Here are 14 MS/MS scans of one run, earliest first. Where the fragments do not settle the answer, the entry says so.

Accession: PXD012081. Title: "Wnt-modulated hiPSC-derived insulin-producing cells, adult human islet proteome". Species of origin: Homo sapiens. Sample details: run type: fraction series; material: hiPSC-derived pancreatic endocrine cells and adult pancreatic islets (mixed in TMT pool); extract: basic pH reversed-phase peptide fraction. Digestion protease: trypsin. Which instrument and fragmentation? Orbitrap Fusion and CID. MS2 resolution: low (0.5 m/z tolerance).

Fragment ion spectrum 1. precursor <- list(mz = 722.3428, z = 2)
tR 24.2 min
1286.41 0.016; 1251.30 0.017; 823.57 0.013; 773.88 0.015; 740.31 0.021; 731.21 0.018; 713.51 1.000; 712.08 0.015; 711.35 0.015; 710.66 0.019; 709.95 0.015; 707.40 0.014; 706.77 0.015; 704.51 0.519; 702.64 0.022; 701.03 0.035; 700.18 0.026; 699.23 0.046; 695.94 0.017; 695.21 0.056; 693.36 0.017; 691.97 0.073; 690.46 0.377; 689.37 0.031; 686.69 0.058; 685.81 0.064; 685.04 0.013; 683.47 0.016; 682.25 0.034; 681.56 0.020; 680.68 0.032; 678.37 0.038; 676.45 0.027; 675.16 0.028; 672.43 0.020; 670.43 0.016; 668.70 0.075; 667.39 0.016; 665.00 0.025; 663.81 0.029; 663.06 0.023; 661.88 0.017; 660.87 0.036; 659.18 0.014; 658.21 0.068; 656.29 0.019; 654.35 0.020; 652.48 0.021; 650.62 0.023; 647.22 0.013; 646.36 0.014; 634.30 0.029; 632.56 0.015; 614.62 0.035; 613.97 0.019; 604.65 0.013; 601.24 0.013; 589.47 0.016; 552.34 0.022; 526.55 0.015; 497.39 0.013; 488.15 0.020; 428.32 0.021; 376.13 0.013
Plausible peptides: no confident match

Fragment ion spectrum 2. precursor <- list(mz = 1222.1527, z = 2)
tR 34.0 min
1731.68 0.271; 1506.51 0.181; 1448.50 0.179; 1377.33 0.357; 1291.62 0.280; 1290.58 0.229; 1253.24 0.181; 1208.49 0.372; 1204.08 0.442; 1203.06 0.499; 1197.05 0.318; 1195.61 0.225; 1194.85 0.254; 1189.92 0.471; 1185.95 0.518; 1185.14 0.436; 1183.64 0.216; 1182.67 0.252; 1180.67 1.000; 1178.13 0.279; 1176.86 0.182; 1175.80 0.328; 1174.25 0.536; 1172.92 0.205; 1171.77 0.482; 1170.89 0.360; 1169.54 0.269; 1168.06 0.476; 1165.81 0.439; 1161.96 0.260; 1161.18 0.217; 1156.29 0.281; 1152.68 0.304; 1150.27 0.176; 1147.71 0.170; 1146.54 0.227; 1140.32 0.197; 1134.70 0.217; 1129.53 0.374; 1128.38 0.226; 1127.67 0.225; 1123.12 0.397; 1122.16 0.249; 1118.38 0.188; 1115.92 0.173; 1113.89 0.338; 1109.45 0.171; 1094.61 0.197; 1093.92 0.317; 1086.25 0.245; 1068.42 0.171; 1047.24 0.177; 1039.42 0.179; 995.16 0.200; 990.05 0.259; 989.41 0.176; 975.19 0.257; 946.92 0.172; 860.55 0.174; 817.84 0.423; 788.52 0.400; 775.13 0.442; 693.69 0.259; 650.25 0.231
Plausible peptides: unidentified

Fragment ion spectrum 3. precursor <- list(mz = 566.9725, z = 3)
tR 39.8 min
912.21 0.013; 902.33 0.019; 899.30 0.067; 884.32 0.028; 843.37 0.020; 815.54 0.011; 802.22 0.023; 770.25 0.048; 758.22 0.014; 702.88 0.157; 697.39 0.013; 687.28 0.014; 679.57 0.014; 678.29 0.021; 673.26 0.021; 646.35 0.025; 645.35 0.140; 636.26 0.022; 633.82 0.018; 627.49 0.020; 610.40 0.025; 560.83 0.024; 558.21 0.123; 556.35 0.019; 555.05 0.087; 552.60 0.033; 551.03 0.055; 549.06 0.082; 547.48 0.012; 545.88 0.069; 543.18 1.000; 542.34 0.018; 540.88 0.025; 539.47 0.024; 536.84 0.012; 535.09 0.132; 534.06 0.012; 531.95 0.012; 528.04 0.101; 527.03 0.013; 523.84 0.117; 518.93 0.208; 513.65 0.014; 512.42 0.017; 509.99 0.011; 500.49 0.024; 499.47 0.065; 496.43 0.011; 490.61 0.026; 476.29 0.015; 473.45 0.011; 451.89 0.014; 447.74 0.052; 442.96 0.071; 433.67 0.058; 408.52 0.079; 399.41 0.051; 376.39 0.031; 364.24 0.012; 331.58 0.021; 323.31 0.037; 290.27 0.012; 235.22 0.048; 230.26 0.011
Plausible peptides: unassigned

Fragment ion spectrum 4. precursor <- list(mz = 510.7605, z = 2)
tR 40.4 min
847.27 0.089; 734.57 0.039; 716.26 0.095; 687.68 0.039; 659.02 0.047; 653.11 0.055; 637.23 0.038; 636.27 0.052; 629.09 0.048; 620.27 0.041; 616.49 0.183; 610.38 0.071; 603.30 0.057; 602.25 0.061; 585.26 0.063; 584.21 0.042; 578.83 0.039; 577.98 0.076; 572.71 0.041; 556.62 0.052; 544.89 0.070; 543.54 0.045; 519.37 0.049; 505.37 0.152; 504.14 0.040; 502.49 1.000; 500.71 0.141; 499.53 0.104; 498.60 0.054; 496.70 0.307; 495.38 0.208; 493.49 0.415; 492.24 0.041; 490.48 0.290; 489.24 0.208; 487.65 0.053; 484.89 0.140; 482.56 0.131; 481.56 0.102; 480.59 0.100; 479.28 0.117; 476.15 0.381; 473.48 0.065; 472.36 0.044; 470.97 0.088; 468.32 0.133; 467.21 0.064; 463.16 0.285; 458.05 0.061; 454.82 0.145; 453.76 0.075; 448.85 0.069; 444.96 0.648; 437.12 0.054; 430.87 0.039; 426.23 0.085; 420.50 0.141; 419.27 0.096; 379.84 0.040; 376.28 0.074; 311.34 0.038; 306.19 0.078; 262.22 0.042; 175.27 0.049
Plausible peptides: none found

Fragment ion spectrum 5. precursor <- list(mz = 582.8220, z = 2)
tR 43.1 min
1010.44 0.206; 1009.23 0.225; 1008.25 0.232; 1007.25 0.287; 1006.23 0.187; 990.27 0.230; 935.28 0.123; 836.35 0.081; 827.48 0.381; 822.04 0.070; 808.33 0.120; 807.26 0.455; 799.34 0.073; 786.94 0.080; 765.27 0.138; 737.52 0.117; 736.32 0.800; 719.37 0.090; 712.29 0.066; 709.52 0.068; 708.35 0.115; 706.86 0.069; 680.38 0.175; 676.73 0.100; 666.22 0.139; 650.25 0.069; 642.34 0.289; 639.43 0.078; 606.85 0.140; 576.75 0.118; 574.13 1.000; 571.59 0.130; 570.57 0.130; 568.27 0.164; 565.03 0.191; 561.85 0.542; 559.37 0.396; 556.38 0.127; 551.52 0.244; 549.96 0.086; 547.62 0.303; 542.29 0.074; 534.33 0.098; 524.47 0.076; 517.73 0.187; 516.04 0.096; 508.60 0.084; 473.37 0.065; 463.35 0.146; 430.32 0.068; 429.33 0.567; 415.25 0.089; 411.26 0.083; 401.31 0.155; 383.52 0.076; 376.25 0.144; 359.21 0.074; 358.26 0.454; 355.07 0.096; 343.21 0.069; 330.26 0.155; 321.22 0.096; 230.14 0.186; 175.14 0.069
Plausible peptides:
- (tmt)-QAPPGFYR: 0.95
Marked peaks: y1+ at 175.14 | y4+ at 542.29 | y5+ at 639.43 | y6+ at 736.32 | y7+ at 807.26 | b1+ at 358.26 | b2+ at 429.33 | b5+ at 680.38 | b6+ at 827.48 | y6-NH3+ at 719.37 | b2-H2O+ at 411.26 | a1+ at 330.26 | a2+ at 401.31 | precursor-H2O++ at 574.13 | b1+ isotope at 359.21 | b2+ isotope at 430.32 | y7+ isotope at 808.33

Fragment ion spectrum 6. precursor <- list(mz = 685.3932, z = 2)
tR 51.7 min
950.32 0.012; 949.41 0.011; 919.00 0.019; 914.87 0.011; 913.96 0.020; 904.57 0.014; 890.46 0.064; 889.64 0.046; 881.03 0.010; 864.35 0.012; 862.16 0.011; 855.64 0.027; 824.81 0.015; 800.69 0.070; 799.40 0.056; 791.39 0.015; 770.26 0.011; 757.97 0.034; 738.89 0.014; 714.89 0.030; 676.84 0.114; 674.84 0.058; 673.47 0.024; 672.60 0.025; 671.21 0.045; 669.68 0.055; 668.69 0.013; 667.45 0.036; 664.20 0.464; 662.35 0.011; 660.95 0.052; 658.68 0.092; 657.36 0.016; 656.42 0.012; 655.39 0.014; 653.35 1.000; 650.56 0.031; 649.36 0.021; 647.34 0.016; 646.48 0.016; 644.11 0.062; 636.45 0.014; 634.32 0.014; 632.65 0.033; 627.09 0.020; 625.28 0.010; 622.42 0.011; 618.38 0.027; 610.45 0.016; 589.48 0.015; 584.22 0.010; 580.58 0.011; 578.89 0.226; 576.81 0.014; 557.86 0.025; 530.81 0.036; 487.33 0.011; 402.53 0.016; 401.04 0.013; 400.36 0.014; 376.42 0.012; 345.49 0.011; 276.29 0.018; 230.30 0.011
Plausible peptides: none found

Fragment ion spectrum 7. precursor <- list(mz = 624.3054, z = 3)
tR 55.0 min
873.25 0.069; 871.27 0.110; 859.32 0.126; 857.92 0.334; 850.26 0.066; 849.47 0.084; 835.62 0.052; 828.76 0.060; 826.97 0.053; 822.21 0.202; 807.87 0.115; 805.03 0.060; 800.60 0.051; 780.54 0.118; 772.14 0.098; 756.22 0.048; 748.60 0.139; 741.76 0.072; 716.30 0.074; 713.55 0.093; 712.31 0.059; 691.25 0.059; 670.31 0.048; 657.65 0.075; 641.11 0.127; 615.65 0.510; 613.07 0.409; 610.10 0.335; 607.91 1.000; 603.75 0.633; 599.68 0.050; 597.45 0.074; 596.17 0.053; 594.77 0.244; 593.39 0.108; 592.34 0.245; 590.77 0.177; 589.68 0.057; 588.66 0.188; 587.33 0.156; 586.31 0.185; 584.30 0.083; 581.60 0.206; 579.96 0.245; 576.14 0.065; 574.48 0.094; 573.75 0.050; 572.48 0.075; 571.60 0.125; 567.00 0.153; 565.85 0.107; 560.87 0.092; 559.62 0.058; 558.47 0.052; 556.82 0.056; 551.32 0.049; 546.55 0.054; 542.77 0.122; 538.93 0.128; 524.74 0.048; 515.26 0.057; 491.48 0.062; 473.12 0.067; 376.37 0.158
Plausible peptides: no confident match

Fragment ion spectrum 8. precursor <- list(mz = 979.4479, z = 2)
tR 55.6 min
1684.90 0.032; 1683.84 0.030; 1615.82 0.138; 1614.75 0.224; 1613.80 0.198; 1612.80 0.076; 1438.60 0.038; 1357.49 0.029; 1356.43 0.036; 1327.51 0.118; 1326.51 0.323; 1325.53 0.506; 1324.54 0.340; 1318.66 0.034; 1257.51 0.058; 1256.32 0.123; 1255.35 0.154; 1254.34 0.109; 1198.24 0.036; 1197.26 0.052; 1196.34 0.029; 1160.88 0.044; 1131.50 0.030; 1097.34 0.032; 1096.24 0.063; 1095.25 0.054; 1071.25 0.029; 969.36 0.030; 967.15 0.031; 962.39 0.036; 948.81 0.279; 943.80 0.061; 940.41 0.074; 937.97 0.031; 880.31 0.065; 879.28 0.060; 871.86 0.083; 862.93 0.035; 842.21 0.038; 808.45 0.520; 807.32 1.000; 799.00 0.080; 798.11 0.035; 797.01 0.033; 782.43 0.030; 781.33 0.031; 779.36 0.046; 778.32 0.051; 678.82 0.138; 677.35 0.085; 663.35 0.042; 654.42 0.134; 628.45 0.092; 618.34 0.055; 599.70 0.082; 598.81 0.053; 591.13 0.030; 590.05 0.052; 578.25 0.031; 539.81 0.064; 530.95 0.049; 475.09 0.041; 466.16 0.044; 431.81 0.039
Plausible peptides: none found

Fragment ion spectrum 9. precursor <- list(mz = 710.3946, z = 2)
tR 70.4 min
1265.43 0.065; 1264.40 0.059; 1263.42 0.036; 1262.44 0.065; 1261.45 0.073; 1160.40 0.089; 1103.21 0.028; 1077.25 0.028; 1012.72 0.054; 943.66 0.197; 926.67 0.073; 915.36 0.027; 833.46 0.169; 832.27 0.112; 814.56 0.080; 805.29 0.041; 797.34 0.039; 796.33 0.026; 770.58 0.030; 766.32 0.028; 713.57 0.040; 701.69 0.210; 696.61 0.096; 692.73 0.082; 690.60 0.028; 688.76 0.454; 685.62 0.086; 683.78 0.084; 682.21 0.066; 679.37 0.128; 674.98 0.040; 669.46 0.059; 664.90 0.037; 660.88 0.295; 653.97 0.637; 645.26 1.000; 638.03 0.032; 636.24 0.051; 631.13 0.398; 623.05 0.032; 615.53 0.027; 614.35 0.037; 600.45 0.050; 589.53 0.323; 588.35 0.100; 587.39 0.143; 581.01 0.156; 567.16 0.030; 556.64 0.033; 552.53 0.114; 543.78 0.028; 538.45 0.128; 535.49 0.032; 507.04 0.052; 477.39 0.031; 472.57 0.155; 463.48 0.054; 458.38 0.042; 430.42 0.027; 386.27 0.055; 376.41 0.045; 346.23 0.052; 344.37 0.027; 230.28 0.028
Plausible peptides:
- (tmt)-RITITEC(cam)GQI: 0.85
Marked peaks: y4+ at 477.39 | b1+ at 386.27 | b3+ at 600.45 | b4+ at 713.57 | b5+ at 814.56 | b6+ at 943.66 | b6++ at 472.57 | b7++ at 552.53 | b8+ at 1160.40 | b8++ at 581.01 | b9++ at 645.26 | b4-NH3+ at 696.61 | b6-NH3+ at 926.67 | a4+ at 685.62 | precursor-H2O++ at 701.69

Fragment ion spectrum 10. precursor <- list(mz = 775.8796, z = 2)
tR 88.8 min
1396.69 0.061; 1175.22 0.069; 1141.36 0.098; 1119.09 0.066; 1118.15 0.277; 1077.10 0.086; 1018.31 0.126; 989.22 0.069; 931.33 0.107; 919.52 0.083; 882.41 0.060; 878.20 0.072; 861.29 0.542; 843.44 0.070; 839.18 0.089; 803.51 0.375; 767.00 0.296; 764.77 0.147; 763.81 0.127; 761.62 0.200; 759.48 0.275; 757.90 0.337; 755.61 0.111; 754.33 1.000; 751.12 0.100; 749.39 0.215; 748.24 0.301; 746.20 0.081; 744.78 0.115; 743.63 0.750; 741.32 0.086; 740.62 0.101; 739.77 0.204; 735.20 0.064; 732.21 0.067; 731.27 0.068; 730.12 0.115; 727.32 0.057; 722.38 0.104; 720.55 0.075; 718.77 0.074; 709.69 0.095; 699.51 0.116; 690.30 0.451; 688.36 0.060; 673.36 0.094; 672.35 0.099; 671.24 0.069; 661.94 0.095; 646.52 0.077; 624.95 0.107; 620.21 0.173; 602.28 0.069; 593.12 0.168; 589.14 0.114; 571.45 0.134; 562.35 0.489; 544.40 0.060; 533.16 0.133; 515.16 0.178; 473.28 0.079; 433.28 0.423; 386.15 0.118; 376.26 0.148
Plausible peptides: unassigned

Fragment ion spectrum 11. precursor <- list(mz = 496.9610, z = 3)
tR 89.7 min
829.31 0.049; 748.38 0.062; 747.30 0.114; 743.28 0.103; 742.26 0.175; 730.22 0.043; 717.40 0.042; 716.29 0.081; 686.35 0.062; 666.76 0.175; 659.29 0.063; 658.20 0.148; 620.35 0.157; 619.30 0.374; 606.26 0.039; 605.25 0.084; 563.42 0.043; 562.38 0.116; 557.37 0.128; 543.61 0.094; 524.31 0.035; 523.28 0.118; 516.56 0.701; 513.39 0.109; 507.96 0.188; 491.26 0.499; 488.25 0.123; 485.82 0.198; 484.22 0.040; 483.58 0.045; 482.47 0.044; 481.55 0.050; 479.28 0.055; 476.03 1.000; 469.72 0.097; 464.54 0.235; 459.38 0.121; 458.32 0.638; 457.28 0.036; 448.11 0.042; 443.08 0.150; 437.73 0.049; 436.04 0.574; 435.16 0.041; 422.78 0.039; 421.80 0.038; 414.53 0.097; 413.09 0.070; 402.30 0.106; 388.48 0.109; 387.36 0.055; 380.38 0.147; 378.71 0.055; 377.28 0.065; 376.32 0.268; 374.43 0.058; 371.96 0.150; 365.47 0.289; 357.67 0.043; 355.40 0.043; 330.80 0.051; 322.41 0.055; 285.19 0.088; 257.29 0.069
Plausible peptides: not identified

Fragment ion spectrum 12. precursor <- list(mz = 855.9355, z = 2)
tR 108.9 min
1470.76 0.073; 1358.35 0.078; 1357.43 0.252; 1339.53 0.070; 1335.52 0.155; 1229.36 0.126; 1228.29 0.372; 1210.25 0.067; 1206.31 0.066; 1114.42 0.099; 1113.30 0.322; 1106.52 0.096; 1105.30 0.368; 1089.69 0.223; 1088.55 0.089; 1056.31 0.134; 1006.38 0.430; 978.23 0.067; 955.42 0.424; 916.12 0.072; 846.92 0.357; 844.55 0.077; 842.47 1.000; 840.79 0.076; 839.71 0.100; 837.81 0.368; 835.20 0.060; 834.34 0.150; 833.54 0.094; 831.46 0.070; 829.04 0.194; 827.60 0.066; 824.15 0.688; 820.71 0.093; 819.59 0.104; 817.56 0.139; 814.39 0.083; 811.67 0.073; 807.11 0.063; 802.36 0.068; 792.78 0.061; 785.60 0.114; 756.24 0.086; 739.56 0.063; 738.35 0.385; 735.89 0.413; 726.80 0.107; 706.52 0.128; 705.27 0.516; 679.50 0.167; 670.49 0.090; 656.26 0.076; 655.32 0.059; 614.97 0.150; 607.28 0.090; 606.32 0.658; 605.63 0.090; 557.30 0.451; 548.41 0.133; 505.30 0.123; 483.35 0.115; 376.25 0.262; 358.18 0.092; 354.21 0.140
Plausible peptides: no peptide assigned

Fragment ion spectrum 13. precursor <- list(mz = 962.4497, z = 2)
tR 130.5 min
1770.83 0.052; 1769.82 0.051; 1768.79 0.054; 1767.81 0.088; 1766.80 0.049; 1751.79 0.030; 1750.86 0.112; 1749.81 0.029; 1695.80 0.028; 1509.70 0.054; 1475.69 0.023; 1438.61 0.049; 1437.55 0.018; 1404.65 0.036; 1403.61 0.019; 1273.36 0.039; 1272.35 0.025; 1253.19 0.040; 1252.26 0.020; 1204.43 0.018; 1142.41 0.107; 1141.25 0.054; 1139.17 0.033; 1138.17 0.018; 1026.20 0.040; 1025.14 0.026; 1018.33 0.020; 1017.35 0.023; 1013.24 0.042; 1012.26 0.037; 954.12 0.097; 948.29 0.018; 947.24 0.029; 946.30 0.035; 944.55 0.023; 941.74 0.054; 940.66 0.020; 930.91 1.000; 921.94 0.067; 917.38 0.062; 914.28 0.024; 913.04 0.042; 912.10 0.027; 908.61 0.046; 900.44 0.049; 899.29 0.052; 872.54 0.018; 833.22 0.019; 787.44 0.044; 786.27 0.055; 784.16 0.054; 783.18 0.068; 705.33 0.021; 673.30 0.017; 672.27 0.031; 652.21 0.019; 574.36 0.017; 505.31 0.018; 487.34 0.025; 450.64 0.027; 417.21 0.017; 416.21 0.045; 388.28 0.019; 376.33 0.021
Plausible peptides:
- (tmt)-GEAGQNLLEMMAC(cam)DR: 0.99
Marked peaks: y5+ at 652.21 | y6+ at 783.18 | y7+ at 912.10 | b2+ at 416.21 | b3+ at 487.34 | b5+ at 672.27 | b6+ at 786.27 | b7+ at 899.29 | b8+ at 1012.26 | b10+ at 1272.35 | b11+ at 1403.61 | b14+ at 1749.81 | b2+ isotope at 417.21 | b5+ isotope at 673.30

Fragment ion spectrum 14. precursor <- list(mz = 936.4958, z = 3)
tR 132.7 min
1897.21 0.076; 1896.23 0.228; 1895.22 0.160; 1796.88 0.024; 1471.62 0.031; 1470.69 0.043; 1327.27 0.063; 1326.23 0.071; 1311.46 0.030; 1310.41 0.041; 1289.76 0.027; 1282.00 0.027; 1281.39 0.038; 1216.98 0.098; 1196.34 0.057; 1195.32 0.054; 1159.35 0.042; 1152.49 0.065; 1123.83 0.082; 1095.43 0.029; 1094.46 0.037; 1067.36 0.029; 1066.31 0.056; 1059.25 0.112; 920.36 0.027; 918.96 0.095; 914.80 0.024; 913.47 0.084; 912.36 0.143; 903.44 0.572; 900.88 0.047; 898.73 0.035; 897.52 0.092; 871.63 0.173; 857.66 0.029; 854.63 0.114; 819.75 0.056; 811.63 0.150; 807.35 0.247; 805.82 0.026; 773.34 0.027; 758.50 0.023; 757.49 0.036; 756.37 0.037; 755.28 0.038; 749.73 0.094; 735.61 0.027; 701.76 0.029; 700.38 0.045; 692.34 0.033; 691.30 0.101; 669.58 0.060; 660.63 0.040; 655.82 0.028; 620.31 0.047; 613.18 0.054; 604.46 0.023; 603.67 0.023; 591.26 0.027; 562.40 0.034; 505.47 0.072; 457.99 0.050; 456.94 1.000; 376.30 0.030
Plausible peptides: no reliable match